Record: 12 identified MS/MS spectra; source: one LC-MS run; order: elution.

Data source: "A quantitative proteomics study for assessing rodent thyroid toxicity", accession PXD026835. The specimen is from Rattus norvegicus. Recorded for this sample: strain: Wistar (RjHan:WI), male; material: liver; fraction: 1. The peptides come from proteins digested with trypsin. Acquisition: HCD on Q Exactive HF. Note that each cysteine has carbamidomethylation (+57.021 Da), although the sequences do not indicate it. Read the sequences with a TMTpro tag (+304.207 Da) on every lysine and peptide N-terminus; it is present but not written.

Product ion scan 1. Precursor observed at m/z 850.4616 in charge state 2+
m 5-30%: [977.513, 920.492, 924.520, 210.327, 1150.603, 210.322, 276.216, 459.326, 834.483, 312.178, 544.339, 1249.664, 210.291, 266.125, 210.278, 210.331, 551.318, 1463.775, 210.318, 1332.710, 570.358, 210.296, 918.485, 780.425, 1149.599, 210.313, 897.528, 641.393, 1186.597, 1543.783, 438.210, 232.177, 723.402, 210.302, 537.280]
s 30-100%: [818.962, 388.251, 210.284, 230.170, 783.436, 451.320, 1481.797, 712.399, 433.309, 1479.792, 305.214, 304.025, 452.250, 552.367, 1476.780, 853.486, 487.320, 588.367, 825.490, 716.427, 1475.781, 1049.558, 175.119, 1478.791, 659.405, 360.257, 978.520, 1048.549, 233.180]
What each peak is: 451.320 [y1 +K]; 552.367 [y2 +T]; 712.399 [y3 +C]; 783.436 [y4 +A]; 920.492 [y5 +H]; 977.513 [y6 +G]; 1048.549 [y7 +A]; 1149.599 [y8 +T]; 452.250 [b1 +M(ox)]; 551.318 [b2 +V]; 723.402 [b4 +TA]; 780.425 [b5 +G]; 433.309 [y1-H2O]; 487.320 [b2-CH4SO]; 588.367 [b3-CH4SO]; 659.405 [b4-CH4SO]; 716.427 [b5-CH4SO]; 853.486 [b6-CH4SO]; 924.520 [b7-CH4SO]; 266.125 [internal-AGH]; 305.214 [cleaved tag]; 978.520 [y6 isotope]; 1049.558 [y7 isotope]
Proposed sequence: M(ox)VTAGHACTK
Match confidence: 99%
Other candidates: none found
Monoisotopic mass: 1698.9042 Da; Explained intensity: 42%

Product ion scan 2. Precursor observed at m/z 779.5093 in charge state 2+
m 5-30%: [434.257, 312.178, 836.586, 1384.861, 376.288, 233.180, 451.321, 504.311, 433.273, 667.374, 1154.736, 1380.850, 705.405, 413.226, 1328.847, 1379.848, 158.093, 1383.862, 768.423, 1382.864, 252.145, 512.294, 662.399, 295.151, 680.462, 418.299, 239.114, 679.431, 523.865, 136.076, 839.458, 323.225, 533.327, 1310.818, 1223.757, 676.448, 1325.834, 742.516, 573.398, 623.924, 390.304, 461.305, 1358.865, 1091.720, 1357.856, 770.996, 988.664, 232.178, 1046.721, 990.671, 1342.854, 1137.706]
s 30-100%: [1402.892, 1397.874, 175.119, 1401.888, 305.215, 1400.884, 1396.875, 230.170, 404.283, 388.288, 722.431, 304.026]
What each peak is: 175.119 [y1 +R]; 312.178 [y2 +H]; 512.294 [y4 +SI]; 722.431 [y6 +PL]; 1154.736 [y7 +K]; 404.283 [b1 +V]; 836.586 [b2 +K]; 1046.721 [b4 +PL]; 523.865 [b4(2+)]; 623.924 [b6(2+) +SI]; 158.093 [y1-NH3]; 295.151 [y2-NH3]; 705.405 [y6-NH3]; 1137.706 [y7-NH3]; 376.288 [a1]; 770.996 [parent-NH3(2+)]; 305.215 [cleaved tag]
Proposed sequence: VKPLSIHR
Match confidence: 95%
Other candidates: none found
Monoisotopic mass: 1557.0012 Da; Explained intensity: 30%

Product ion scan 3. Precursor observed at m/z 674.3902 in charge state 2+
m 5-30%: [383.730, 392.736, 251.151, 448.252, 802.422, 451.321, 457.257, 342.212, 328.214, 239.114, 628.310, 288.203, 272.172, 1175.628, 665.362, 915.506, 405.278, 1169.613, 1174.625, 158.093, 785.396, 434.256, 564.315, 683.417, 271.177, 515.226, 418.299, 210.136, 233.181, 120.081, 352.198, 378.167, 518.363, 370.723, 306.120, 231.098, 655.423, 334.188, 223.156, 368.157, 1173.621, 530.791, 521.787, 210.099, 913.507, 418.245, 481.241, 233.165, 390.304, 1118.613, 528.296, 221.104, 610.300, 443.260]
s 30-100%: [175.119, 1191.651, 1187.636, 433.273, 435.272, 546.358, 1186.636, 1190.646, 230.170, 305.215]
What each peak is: 175.119 [y1 +R]; 288.203 [y2 +L]; 435.272 [y3 +F]; 564.315 [y4 +E]; 665.362 [y5 +T]; 802.422 [y6 +H]; 915.506 [y7 +L]; 433.273 [b1 +Q]; 546.358 [b2 +L]; 683.417 [b3 +H]; 392.736 [b4(2+) +T]; 913.507 [b5 +E]; 457.257 [b5(2+)]; 530.791 [b6(2+) +F]; 158.093 [y1-NH3]; 271.177 [y2-NH3]; 418.245 [y3-NH3]; 785.396 [y6-NH3]; 383.730 [b4-H2O(2+)]; 448.252 [b5-H2O(2+)]; 521.787 [b6-H2O(2+)]; 405.278 [a1]; 518.363 [a2]; 655.423 [a3]; 221.104 [internal-HT-H2O]; 223.156 [internal-LH-CO]; 231.098 [internal-TE]; 239.114 [internal-HT]; 251.151 [internal-LH]; 334.188 [internal-LHT-H2O]; 352.198 [internal-LHT]; 368.157 [internal-HTE]; 378.167 [internal-TEF]; 481.241 [internal-LHTE]; 515.226 [internal-HTEF]; 120.081 [immonium F]; 305.215 [cleaved tag]
Proposed sequence: QLHTEFLR
Match confidence: 99%
Other candidates: none found
Monoisotopic mass: 1346.7631 Da; Explained intensity: 57%

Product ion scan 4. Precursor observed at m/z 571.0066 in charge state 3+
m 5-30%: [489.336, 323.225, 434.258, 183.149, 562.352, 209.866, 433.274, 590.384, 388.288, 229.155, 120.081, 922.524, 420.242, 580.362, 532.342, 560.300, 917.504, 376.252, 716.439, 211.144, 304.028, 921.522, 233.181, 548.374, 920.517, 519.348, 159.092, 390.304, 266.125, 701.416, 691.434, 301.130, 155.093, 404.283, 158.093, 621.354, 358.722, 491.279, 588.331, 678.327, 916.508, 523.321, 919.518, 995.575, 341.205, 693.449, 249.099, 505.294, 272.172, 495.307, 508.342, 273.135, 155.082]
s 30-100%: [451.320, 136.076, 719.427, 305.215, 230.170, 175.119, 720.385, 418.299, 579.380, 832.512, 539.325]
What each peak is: 451.320 [y1 +K]; 579.380 [y2 +Q]; 716.439 [y3 +H]; 358.722 [y3(2+)]; 418.299 [b1 +L]; 489.336 [b2 +A]; 590.384 [b3 +T]; 719.427 [b4 +E]; 832.512 [b5 +L]; 995.575 [b6 +Y]; 562.352 [y2-NH3]; 701.416 [b4-H2O]; 390.304 [a1]; 691.434 [a4]; 136.076 [immonium Y]; 305.215 [cleaved tag]
Proposed sequence: LATELYHQK
Match confidence: 99%
Other candidates: none found
Monoisotopic mass: 1709.9962 Da; Explained intensity: 44%

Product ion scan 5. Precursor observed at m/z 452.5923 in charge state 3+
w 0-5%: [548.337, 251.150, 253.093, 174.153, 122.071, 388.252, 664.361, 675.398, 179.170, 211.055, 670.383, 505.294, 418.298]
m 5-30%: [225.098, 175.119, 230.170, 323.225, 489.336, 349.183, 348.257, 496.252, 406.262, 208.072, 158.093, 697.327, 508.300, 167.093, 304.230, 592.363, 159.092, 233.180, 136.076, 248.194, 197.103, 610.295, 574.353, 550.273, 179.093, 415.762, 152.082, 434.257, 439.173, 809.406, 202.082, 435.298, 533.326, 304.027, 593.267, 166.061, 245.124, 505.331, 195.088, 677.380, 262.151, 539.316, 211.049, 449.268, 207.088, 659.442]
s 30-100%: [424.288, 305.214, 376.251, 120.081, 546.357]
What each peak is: 175.119 [y1 +R]; 262.151 [y2 +S]; 349.183 [y3 +S]; 496.252 [y4 +F]; 610.295 [y5 +N]; 697.327 [y6 +S]; 376.251 [b1 +A]; 489.336 [b2 +L]; 546.357 [b3 +G]; 659.442 [b4 +L]; 158.093 [y1-NH3]; 245.124 [y2-NH3]; 593.267 [y5-NH3]; 348.257 [a1]; 120.081 [immonium F]; 305.214 [cleaved tag]
Proposed sequence: ALGLSNFSSR
Match confidence: 99%
Other candidates: none found
Monoisotopic mass: 1354.7530 Da; Explained intensity: 45%

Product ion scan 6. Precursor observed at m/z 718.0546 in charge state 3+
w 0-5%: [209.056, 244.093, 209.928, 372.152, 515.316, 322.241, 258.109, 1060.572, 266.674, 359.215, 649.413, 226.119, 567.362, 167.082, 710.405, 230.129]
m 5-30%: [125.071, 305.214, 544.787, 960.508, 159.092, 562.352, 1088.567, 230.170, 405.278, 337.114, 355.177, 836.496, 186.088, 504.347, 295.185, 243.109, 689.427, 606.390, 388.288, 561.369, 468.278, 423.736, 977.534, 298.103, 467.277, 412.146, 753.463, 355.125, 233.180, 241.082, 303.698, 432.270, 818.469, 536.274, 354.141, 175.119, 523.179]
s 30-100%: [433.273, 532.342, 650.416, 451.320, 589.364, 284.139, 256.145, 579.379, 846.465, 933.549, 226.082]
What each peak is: 451.320 [y1 +K]; 579.379 [y2 +Q]; 650.416 [y3 +A]; 836.496 [y4 +W]; 933.549 [y5 +P]; 467.277 [y5(2+)]; 433.273 [b1 +Q]; 532.342 [b2 +V]; 589.364 [b3 +G]; 846.465 [b5 +QE]; 960.508 [b6 +N]; 1088.567 [b7 +Q]; 562.352 [y2-NH3]; 515.316 [b2-NH3]; 405.278 [a1]; 504.347 [a2]; 561.369 [a3]; 818.469 [a5]; 1060.572 [a7]; 186.088 [internal-GQ]; 226.082 [internal-EN-H2O]; 243.109 [internal-NQ]; 244.093 [internal-EN]; 256.145 [internal-PW-CO]; 258.109 [internal-QE]; 284.139 [internal-PW]; 354.141 [internal-QEN-H2O]; 355.177 [internal-PWA]; 372.152 [internal-QEN]; 159.092 [immonium W]; 305.214 [cleaved tag]
Proposed sequence: QVGQENQMPWAQK
Match confidence: 99%
Other candidates: none found
Monoisotopic mass: 2151.1392 Da; Explained intensity: 75%

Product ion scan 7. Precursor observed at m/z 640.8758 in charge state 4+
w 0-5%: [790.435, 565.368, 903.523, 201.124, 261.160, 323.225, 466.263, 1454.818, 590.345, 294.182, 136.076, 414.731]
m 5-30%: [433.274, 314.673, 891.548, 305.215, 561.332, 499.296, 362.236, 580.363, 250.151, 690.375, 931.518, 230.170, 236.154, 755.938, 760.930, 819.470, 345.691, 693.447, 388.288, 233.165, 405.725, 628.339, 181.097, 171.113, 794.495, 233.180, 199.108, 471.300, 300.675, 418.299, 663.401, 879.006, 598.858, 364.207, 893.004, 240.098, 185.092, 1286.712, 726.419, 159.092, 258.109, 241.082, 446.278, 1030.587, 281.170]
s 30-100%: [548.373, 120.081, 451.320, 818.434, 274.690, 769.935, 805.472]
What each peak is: 451.320 [y1 +K]; 548.373 [y2 +P]; 274.690 [y2(2+)]; 663.401 [y3 +D]; 362.236 [b1 +G]; 499.296 [b2 +H]; 250.151 [b2(2+)]; 628.339 [b3 +E]; 314.673 [b3(2+)]; 364.207 [b4(2+) +V]; 414.731 [b5(2+) +T]; 598.858 [b8(2+) +VLR]; 726.419 [b11(2+) +PSA]; 769.935 [b12(2+) +S]; 819.470 [b13(2+) +V]; 893.004 [b14(2+) +F]; 405.725 [b5-H2O(2+)]; 590.345 [b8-NH3(2+)]; 471.300 [a2]; 185.092 [internal-PS]; 201.124 [internal-VT]; 233.165 [internal-FL-CO]; 261.160 [internal-FL]; 120.081 [immonium F]; 305.215 [cleaved tag]
Proposed sequence: GHEVTVLRPSASVFLDPK
Match confidence: 99%
Other candidates: none found
Monoisotopic mass: 2559.4670 Da; Explained intensity: 56%

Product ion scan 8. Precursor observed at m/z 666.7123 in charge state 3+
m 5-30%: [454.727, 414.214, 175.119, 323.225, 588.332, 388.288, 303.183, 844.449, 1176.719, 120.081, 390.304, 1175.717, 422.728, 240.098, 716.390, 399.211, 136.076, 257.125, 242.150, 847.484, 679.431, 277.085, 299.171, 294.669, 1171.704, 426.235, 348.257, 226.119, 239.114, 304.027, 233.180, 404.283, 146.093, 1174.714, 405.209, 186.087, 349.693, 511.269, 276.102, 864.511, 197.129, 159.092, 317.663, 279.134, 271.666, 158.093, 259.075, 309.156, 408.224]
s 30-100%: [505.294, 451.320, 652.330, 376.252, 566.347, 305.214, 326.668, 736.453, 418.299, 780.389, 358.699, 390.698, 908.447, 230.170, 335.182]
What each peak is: 451.320 [y1 +K]; 566.347 [y2 +D]; 679.431 [y3 +L]; 736.453 [y4 +G]; 864.511 [y5 +Q]; 376.252 [b1 +A]; 505.294 [b2 +E]; 652.330 [b3 +M(ox)]; 780.389 [b4 +Q]; 908.447 [b5 +Q]; 847.484 [y5-NH3]; 588.332 [b3-CH4SO]; 716.390 [b4-CH4SO]; 844.449 [b5-CH4SO]; 348.257 [a1]; 299.171 [internal-LQG]; 305.214 [cleaved tag]
Proposed sequence: AEM(ox)QQILQGLDK
Match confidence: 99%
Other candidates: none found
Monoisotopic mass: 1997.1113 Da; Explained intensity: 47%

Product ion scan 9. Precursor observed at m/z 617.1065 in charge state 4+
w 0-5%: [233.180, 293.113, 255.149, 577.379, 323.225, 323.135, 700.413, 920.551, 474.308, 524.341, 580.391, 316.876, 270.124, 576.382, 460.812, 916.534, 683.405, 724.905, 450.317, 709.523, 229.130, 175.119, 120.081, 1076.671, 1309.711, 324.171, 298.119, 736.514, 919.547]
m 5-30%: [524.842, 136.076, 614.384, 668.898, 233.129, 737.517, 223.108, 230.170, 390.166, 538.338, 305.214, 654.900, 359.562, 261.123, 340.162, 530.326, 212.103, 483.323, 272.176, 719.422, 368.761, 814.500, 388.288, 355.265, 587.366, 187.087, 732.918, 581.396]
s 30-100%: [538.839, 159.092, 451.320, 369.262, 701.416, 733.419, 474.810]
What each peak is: 451.320 [y1 +K]; 614.384 [y2 +Y]; 701.416 [y3 +S]; 814.500 [y4 +I]; 737.517 [b1 +K]; 369.262 [b1(2+)]; 474.810 [b3(2+) +PN]; 1076.671 [b4 +Q]; 538.839 [b4(2+)]; 587.366 [b5(2+) +P]; 668.898 [b6(2+) +Y]; 733.419 [b7(2+) +E]; 683.405 [y3-H2O]; 530.326 [b4-NH3(2+)]; 724.905 [b7-NH3(2+)]; 709.523 [a1]; 212.103 [internal-PN]; 233.129 [internal-PY-CO]; 261.123 [internal-PY]; 293.113 [internal-YE]; 340.162 [internal-PNQ]; 390.166 [internal-PYE]; 136.076 [immonium Y]; 159.092 [immonium W]; 305.214 [cleaved tag]
Proposed sequence: KPNQPYEWISYK
Match confidence: 99%
Other candidates: none found
Monoisotopic mass: 2464.3936 Da; Explained intensity: 72%

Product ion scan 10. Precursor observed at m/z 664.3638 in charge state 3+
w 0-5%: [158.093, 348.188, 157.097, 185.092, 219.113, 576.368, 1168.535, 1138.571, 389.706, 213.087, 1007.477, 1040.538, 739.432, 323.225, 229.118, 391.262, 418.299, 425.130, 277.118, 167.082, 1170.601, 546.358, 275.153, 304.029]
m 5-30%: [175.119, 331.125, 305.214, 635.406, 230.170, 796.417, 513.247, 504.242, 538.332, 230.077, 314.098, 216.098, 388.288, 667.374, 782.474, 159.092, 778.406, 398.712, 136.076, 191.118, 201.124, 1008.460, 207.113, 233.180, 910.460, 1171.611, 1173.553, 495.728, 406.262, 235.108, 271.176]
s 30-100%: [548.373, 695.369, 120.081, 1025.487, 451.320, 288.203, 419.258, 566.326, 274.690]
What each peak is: 451.320 [y1 +K]; 548.373 [y2 +P]; 274.690 [y2(2+)]; 635.406 [y3 +S]; 782.474 [y4 +F]; 419.258 [b1 +N]; 566.326 [b2 +F]; 695.369 [b3 +E]; 796.417 [b4 +T]; 910.460 [b5 +N]; 1025.487 [b6 +D]; 1138.571 [b7 +L]; 778.406 [b4-H2O]; 1007.477 [b6-H2O]; 1008.460 [b6-NH3]; 391.262 [a1]; 538.332 [a2]; 667.374 [a3]; 157.097 [internal-SP-CO]; 167.082 [internal-SP-H2O]; 185.092 [internal-SP]; 191.118 [internal-AF-CO]; 201.124 [internal-DL-CO]; 207.113 [internal-FS-CO]; 216.098 [internal-TN]; 219.113 [internal-AF]; 229.118 [internal-DL]; 230.077 [internal-ND]; 235.108 [internal-FS]; 277.118 [internal-FE]; 331.125 [internal-TND]; 120.081 [immonium F]; 305.214 [cleaved tag]
Proposed sequence: NFETNDLAFSPK
Match confidence: 99%
Other candidates: none found
Monoisotopic mass: 1990.0657 Da; Explained intensity: 73%

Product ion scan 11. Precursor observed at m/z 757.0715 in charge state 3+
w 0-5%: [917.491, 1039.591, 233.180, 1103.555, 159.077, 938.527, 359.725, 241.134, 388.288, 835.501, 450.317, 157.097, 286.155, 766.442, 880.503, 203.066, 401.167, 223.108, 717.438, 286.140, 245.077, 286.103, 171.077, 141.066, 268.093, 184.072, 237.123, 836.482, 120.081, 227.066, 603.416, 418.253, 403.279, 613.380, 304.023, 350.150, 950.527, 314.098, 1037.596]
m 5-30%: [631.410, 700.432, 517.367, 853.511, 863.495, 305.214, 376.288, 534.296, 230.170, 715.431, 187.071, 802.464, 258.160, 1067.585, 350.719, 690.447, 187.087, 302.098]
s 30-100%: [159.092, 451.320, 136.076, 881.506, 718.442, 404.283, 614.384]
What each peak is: 451.320 [y1 +K]; 614.384 [y2 +Y]; 715.431 [y3 +T]; 802.464 [y4 +S]; 917.491 [y5 +D]; 1103.555 [y7 +GE]; 404.283 [b1 +V]; 517.367 [b2 +L]; 631.410 [b3 +N]; 718.442 [b4 +S]; 881.506 [b5 +Y]; 1067.585 [b6 +W]; 700.432 [b4-H2O]; 863.495 [b5-H2O]; 376.288 [a1]; 603.416 [a3]; 690.447 [a4]; 853.511 [a5]; 1039.591 [a6]; 157.097 [internal-VG]; 159.077 [internal-GE-CO]; 187.071 [internal-GE]; 203.066 [internal-DS]; 227.066 [internal-ED-H2O]; 245.077 [internal-ED]; 258.160 [internal-WV-CO]; 286.140 [internal-VGE]; 286.155 [internal-WV]; 302.098 [internal-GED]; 350.150 [internal-YW]; 401.167 [internal-VGED]; 136.076 [immonium Y]; 159.092 [immonium W]; 305.214 [cleaved tag]
Proposed sequence: VLNSYWVGEDSTYK
Match confidence: 99%
Other candidates: none found
Monoisotopic mass: 2268.1923 Da; Explained intensity: 85%

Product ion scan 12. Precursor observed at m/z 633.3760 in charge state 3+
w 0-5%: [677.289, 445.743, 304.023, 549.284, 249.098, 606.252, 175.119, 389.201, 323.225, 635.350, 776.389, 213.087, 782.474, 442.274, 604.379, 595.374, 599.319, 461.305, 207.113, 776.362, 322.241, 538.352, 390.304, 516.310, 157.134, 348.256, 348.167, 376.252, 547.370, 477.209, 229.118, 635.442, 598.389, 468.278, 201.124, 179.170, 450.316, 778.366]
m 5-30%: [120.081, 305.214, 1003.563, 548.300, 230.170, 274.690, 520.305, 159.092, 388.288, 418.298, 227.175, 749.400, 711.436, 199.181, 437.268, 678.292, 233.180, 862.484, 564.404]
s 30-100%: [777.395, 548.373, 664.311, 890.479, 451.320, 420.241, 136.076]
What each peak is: 451.320 [y1 +K]; 548.373 [y2 +P]; 274.690 [y2(2+)]; 711.436 [y3 +Y]; 782.474 [y4 +A]; 420.241 [b1 +D]; 549.284 [b2 +E]; 664.311 [b3 +D]; 777.395 [b4 +L]; 890.479 [b5 +I]; 1003.563 [b6 +L]; 749.400 [a4]; 862.484 [a5]; 199.181 [internal-LI-CO]; 201.124 [internal-DL-CO]; 227.175 [internal-LI]; 229.118 [internal-DL]; 136.076 [immonium Y]; 305.214 [cleaved tag]
Proposed sequence: DEDLILLAYPK
Match confidence: 99%
Other candidates: none found
Monoisotopic mass: 1897.1058 Da; Explained intensity: 73%